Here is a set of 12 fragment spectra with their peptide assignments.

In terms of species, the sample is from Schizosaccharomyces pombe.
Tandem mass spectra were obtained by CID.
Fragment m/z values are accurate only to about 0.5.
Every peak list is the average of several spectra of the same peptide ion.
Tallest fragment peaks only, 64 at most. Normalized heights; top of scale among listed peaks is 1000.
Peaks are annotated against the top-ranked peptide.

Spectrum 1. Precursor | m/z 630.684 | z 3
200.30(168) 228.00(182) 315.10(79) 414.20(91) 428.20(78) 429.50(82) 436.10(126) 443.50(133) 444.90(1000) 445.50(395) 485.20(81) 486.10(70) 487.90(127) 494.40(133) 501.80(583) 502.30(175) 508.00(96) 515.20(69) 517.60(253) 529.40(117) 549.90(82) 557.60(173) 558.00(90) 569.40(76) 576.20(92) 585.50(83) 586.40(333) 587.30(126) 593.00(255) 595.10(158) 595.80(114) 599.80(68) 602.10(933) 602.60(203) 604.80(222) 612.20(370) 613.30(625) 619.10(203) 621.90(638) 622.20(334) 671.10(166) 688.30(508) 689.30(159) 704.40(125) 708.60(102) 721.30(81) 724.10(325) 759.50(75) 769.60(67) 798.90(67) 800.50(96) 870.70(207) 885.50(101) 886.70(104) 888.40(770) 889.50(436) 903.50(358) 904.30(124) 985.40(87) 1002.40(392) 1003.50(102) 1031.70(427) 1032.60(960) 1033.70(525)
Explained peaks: y6 704.40, y8 888.40, y8^2+ 444.90, y9^2+ 494.40, y11^2+ 602.10, b2 228.00, b4 428.20, b6 688.30, b8 903.50, b9 1002.40, b9^2+ 501.80, b13^2+ 724.10, y9-H2O^2+ 485.20, b9-NH3 985.40, b6 13C 689.30, y8 13C 889.50, b9 13C 1003.50
Proposed peptide: LNAEFLSQVPSFISPLK
Match confidence: near certain, 99%
Molecular formula: C89H140N20O25
Share of listed intensity explained: 40%
Protein: U2 small nuclear ribonucleoprotein A' (lea1, Q9USX8)

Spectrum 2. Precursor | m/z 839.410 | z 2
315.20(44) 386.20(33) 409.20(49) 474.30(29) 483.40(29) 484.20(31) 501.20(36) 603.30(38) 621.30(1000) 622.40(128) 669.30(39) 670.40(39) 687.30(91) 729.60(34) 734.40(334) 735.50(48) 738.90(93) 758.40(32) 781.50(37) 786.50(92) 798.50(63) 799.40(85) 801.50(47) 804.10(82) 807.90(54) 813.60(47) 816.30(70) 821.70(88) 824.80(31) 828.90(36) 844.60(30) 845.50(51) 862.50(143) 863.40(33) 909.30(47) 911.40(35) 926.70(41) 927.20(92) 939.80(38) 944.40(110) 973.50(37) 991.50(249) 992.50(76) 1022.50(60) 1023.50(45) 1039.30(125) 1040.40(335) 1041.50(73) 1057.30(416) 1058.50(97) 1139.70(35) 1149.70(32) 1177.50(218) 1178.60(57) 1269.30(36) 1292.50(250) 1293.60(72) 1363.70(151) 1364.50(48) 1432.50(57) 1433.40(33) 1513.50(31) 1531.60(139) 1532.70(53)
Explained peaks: y3 409.20, y5 621.30, y6 734.40, y7 862.50, y8 991.50, y9 1177.50, y10 1292.50, y11 1363.70, y12^2+ 738.90, b3 315.20, b4 386.20, b5 501.20, b6 687.30, b7 816.30, b8 944.40, b9 1057.30, b12 1432.50, b13 1531.60, y5-H2O 603.30, y7-NH3 845.50, y8-H2O 973.50, b5-NH3 484.20, b6-H2O 669.30, b7-NH3 799.40, b9-NH3 1040.40, y5 13C 622.40, y6 13C 735.50, y7 13C 863.40, y8 13C 992.50, b9-NH3 13C 1041.50, b9 13C 1058.50, y9 13C 1178.60, y10 13C 1293.60, y11 13C 1364.50, b12 13C 1433.40, b13 13C 1532.70
Proposed peptide: SNLADWEQLPDYVK
Match confidence: near certain, 99%
Molecular formula: C76H112N18O25
Share of listed intensity explained: 78%
Protein: Lon protease homolog, mitochondrial (pim1, Q09769)

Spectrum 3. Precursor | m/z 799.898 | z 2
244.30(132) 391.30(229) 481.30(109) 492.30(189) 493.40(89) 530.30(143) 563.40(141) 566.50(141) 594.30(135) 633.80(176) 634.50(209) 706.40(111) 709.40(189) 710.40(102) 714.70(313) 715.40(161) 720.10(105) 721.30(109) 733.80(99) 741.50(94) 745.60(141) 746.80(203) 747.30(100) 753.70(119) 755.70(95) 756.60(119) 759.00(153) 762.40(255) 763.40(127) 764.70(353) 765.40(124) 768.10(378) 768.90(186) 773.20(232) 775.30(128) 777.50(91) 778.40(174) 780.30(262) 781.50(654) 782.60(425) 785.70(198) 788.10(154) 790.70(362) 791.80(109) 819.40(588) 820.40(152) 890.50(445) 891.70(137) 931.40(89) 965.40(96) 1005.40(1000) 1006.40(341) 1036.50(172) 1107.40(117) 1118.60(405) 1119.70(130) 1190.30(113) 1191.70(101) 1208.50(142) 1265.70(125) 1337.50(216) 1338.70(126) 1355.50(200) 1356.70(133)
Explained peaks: y2 244.30, y3 391.30, y4 492.30, y5 563.40, y6 634.50, y8 819.40, y9 890.50, y10 1005.40, y11 1118.60, y12 1265.70, y13^2+ 714.70, b4 481.30, b5 594.30, b6 709.40, b7 780.30, b9 965.40, b10 1036.50, b11 1107.40, b12 1208.50, b13 1355.50, b13-H2O 1337.50, y7 or b7-H2O 762.40, prec-H2O^2+ 790.70, b6 13C 710.40, y8 13C 820.40, y10 13C 1006.40, y11 13C 1119.70, b13-H2O 13C 1338.70, b13 13C 1356.70
Proposed peptide: LGYM(+15.99)IDAGQAATFPK
Match confidence: near certain, 99%
Molecular formula: C72H111N17O22S
Share of listed intensity explained: 54%
Protein: Triacylglycerol lipase ptl2 (ptl2, O14115)

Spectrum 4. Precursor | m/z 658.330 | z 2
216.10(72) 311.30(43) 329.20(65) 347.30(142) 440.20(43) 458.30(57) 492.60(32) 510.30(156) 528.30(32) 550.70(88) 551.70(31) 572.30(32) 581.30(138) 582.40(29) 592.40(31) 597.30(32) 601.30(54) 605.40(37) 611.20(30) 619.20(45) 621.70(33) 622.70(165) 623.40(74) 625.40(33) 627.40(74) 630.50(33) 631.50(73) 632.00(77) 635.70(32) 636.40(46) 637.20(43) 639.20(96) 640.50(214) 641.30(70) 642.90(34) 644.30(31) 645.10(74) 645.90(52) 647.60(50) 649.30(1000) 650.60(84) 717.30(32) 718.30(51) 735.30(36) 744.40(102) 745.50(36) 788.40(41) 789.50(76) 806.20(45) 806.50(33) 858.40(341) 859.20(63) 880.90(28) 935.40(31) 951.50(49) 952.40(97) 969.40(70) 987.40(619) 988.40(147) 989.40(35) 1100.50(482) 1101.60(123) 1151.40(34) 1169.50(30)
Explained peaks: y3 347.30, y4 510.30, y5 581.30, y6 744.40, y7 858.40, y8 987.40, y9 1100.50, y9^2+ 550.70, y10^2+ 601.30, b2 216.10, b4 458.30, b5 572.30, b6 735.30, b10 1169.50, b4-H2O 440.20, b6-H2O 717.30, b6-NH3 718.30, b7-H2O 788.40, b8-NH3 952.40, prec-H2O^2+ 649.30, y5 13C 582.40, y6 13C 745.50, y8 13C 988.40, y9 13C 1101.60
Proposed peptide: NTLENYAYSLK
Match confidence: near certain, 99%
Molecular formula: C59H90N14O20
Share of listed intensity explained: 64%
Protein: Endoplasmic reticulum chaperone BiP (bip1, P36604)

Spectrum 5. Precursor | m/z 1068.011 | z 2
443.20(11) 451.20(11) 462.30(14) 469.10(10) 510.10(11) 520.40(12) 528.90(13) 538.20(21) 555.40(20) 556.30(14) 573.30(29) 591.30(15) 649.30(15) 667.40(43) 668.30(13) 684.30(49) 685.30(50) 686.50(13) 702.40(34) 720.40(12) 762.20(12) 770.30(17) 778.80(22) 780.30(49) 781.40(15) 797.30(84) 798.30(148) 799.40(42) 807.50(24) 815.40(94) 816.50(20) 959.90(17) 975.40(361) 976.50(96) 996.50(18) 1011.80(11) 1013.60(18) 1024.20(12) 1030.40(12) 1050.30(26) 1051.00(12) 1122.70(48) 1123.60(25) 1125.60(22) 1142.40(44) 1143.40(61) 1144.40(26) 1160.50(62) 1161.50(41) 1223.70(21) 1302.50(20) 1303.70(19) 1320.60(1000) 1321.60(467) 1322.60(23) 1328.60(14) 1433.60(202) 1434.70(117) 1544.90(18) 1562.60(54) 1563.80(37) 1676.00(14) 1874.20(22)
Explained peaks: y5 591.30, y7 807.50, y9 975.40, y10 1122.70, y11 1223.70, y12 1320.60, y13 1433.60, y14 1562.60, b7 815.40, b10 1160.50, b12 1328.60, y12-H2O 1302.50, b6-H2O 684.30, b6-NH3 685.30, b7-H2O 797.30, b7-NH3 798.30, b10-H2O 1142.40, b10-NH3 1143.40, b7-NH3 13C 799.40, b7 13C 816.50, y9 13C 976.50, y10 13C 1123.60, b10-NH3 13C 1144.40, b10 13C 1161.50, y12-H2O 13C 1303.70, y12 13C 1321.60, y13 13C 1434.70
Proposed peptide: SEENLELPTFPASEESLSR
Match confidence: near certain, 99%
Molecular formula: C91H143N23O36
Share of listed intensity explained: 83%
Protein: HIG1 domain-containing protein C25B8.07c, mitochondrial (SPAC25B8.07c, Q9UTB1)

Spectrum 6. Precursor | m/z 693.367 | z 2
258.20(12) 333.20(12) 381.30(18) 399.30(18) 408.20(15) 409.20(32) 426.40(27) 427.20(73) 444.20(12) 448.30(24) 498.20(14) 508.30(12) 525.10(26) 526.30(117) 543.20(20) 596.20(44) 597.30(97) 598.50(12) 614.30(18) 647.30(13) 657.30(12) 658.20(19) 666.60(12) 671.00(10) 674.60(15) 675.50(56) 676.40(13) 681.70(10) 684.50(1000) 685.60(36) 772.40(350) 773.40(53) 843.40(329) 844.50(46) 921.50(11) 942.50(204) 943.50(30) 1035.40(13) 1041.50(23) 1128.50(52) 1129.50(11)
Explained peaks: y4 448.30, y6 675.50, y7 772.40, y8 843.40, y9 942.50, y10 1041.50, y11 1128.50, b5 543.20, b4-H2O 426.40, b4-NH3 427.20, b5-H2O 525.10, b5-NH3 526.30, b6-H2O 596.20, b6-NH3 597.30, prec-H2O^2+ 684.50, y6 13C 676.40, y7 13C 773.40, y8 13C 844.50, y9 13C 943.50, y11 13C 1129.50
Proposed peptide: QESVVAPQVDVSK
Match confidence: near certain, 99%
Molecular formula: C59H100N16O22
Share of listed intensity explained: 89%
Protein: ER protein translocation subcomplex subunit sec67 (sec67, O14085)

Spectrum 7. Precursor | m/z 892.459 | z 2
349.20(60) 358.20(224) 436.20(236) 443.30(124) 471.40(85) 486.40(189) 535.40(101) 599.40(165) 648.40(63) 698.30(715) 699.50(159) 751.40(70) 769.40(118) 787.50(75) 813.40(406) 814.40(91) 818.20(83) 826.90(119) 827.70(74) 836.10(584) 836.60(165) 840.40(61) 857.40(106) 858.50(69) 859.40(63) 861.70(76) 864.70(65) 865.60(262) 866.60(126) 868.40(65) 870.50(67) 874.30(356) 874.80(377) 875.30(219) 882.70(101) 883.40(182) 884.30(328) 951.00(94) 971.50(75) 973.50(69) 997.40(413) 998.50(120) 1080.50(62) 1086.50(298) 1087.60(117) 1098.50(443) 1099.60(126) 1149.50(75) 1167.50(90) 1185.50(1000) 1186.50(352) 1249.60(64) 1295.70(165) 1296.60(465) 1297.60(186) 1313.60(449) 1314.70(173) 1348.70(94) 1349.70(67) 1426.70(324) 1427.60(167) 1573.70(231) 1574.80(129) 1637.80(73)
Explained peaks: y3 349.20, y4 436.20, y5 535.40, y6 698.30, y7 813.40, y8 884.30, y9 997.40, y10 1098.50, y11 1185.50, y12 1313.60, y13 1426.70, y14 1573.70, y15^2+ 836.10, b3 358.20, b4 471.40, b5 599.40, b9 971.50, b10 1086.50, b11 1249.60, b12 1348.70, b15 1637.80, y10-H2O 1080.50, y11-H2O 1167.50, y12-NH3 1296.60, y12-H2O^2+ 648.40, y15-H2O^2+ 826.90, b7-H2O 769.40, a4 443.30, y7 13C 814.40, y9 13C 998.50, b10 13C 1087.60, y10 13C 1099.60, y11 13C 1186.50, y12-NH3 13C 1297.60, y12 13C 1314.70, b12 13C 1349.70, y13 13C 1427.60, y14 13C 1574.80
Proposed peptide: IPFIQSTLADYVSSDK
Match confidence: near certain, 99%
Molecular formula: C81H126N18O27
Share of listed intensity explained: 72%
Protein: Heat shock protein 70 homolog lhs1 (SPAC1F5.06, Q10061)

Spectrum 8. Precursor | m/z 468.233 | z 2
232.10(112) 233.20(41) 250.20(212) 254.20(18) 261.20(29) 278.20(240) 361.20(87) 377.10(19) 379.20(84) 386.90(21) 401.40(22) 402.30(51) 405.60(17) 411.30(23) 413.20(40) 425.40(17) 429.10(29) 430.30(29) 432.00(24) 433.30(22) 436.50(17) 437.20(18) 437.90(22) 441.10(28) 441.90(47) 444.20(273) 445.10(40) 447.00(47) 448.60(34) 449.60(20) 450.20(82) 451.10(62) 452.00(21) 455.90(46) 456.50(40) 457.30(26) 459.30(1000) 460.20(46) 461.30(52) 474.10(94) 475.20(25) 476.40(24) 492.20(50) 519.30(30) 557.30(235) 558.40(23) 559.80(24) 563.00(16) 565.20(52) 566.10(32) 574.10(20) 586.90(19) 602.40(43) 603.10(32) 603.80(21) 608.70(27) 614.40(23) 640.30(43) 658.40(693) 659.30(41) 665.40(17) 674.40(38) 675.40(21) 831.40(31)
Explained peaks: y2 232.10, y4 444.20, y5 557.30, y6 658.40, b2 278.20, b3 379.20, b4 492.20, y6-H2O 640.30, b3-H2O 361.20, b4-H2O 474.10, a2 250.20, prec-H2O^2+ 459.30, y4 13C 445.10, y5 13C 558.40, y6 13C 659.30
Proposed peptide: NYTLPDGR
Match confidence: near certain, 99%
Molecular formula: C40H62N12O14
Share of listed intensity explained: 68%
Protein: Actin-related protein 2 (arp2, Q9UUJ1)

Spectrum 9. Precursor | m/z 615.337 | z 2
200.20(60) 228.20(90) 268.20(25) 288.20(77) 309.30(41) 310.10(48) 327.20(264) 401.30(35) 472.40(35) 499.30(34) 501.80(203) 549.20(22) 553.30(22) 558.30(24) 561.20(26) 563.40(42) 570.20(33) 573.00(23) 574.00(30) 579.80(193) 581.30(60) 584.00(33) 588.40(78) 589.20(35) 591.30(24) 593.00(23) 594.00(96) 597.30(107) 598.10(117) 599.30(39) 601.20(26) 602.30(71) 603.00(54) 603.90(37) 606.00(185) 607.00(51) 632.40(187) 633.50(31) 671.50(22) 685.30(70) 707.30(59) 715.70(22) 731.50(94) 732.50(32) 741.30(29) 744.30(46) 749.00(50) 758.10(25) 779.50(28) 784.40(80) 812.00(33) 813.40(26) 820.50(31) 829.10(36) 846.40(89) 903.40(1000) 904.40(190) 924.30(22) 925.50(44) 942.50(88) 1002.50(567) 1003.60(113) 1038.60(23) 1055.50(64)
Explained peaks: y2 288.20, y3 401.30, y4 472.40, y5 632.40, y6 731.50, y7 846.40, y8 903.40, y9 1002.50, y9^2+ 501.80, y10^2+ 558.30, b2 228.20, b3 327.20, b5 499.30, b9 942.50, b10 1055.50, b3-H2O 309.30, b3-NH3 310.10, b6-NH3 581.30, b7-NH3 741.30, b9-NH3 925.50, b10-NH3 1038.60, a2 200.20, y5 13C 633.50, y6 13C 732.50, y8 13C 904.40, y9 13C 1003.60
Proposed peptide: NLVGDVC(+57.02)AIIR
Match confidence: near certain, 99%
Molecular formula: C52H92N16O16S
Share of listed intensity explained: 64%
Protein: SWI/SNF and RSC complexes subunit ssr2 (ssr2, O14470)

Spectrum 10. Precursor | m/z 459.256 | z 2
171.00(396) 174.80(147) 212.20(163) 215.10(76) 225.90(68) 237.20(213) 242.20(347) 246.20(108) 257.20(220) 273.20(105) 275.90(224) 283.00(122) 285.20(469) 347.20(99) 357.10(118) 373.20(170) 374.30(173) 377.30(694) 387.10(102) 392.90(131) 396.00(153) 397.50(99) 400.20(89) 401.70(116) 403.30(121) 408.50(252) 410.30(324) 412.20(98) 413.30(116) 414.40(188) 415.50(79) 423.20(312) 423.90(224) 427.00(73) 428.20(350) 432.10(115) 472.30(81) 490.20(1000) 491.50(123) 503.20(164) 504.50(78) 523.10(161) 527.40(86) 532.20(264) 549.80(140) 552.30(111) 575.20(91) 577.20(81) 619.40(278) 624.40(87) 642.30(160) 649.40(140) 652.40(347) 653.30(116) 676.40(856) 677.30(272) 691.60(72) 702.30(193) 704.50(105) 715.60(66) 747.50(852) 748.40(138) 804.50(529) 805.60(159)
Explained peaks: y3 377.30, y4 490.20, y5 619.40, y6 676.40, y7 747.50, y7^2+ 374.30, y8 804.50, b3 242.20, b5 428.20, b7 642.30, y4-H2O 472.30, b7-H2O 624.40, y6 13C 677.30, y7 13C 748.40, y8 13C 805.60
Proposed peptide: LGAGEITTR
Match confidence: near certain, 99%
Molecular formula: C38H68N12O14
Share of listed intensity explained: 44%
Protein: Leptomycin B resistance protein pmd1 (pmd1, P36619)

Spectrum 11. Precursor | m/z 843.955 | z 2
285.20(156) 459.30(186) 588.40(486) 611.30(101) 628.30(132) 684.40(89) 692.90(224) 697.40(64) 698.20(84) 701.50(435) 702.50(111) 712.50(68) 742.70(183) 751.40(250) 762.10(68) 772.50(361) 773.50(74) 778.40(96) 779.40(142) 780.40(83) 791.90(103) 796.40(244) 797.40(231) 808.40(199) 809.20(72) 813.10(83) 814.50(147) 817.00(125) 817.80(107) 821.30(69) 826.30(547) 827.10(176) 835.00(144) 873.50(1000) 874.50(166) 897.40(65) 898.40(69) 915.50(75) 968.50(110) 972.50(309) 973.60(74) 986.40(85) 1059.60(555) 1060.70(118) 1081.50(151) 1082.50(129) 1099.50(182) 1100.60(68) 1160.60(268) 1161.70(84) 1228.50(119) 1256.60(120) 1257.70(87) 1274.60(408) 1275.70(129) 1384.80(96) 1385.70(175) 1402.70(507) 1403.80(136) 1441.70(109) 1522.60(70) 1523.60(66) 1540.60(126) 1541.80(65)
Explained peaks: y4 459.30, y5 588.40, y6 701.50, y7 772.50, y8 873.50, y9 972.50, y10 1059.60, y11 1160.60, y12 1274.60, y13 1402.70, y14^2+ 751.40, b3 285.20, b6 628.30, b8 814.50, b9 915.50, b10 986.40, b11 1099.50, b12 1228.50, b14 1441.70, y6-NH3 684.40, y12-H2O 1256.60, y13-H2O 1384.80, y13-NH3 1385.70, y13-H2O^2+ 692.90, b6-NH3 611.30, b7-H2O 697.40, b7-NH3 698.20, b8-H2O 796.40, b9-H2O 897.40, b9-NH3 898.40, b10-H2O 968.50, b11-H2O 1081.50, prec-H2O^2+ 835.00, y6 13C 702.50, y7 13C 773.50, y8 13C 874.50, y9 13C 973.60, y10 13C 1060.70, b11 13C 1100.60, y11 13C 1161.70, y12 13C 1275.70, y13 13C 1403.80
Proposed peptide: NAVQNTSVTAIENVVK
Match confidence: near certain, 99%
Molecular formula: C71H123N21O26
Share of listed intensity explained: 75%
Protein: Eukaryotic translation initiation factor 3 subunit A (tif32, O74760)

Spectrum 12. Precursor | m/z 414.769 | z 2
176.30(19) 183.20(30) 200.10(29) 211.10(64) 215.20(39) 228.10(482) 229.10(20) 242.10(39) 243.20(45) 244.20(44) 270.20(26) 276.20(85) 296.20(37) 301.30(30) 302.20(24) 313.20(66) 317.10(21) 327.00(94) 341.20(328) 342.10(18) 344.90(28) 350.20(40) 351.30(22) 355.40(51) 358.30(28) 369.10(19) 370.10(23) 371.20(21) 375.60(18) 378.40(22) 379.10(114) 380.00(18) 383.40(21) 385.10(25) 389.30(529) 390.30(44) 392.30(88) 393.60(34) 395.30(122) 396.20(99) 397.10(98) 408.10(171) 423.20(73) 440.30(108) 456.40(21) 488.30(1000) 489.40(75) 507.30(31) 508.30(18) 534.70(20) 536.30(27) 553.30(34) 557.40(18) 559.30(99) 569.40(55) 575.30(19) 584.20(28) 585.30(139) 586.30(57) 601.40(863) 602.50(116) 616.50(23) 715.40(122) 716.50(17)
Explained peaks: y2 276.20, y3 389.30, y4 488.30, y5 601.40, y6 715.40, b2 228.10, b3 341.20, b4 440.30, b5 553.30, b2-NH3 211.10, b4-NH3 423.20, b5-NH3 536.30, a2 200.10, a3 313.20, y3 13C 390.30, y4 13C 489.40, y5 13C 602.50, y6 13C 716.50
Proposed peptide: INIVITR
Match confidence: near certain, 98%
Molecular formula: C37H69N11O10
Share of listed intensity explained: 66%
Protein: Dihydrofolate reductase (dfr1, P36591)